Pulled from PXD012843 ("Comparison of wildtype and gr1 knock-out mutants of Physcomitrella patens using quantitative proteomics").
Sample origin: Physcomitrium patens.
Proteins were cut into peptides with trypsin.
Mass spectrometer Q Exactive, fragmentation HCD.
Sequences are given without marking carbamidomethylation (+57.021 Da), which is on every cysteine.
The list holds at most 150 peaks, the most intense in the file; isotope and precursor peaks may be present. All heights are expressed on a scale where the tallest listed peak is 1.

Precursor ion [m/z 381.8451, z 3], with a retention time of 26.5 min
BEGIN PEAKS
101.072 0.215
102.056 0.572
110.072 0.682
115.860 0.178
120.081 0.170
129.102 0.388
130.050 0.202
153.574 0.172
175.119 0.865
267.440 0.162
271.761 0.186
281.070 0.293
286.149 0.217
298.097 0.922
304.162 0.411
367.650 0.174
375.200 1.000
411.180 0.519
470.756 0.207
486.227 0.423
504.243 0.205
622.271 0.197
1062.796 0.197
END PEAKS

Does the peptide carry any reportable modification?
No, none to report.

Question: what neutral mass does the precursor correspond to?
Result 1142.513 Da; calc: (m/z − 1.00728) × 3.

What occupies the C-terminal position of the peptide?
Arginine, written R.

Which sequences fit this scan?
CHIQTEAER (confidence 0.99)

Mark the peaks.
imm(Q) (101.072), imm(E) (102.056), imm(H) (110.072), y1 (175.119), y2-H2O (286.149), b2 (298.097), y2 (304.162), y3 (375.200), b3 (411.180), y4-H2O (486.227), y4 (504.243)

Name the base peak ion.
The m/z 375.200 peak is y3, meaning the last 3 residues (AER), charge 1+.

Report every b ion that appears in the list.
b2 and b3.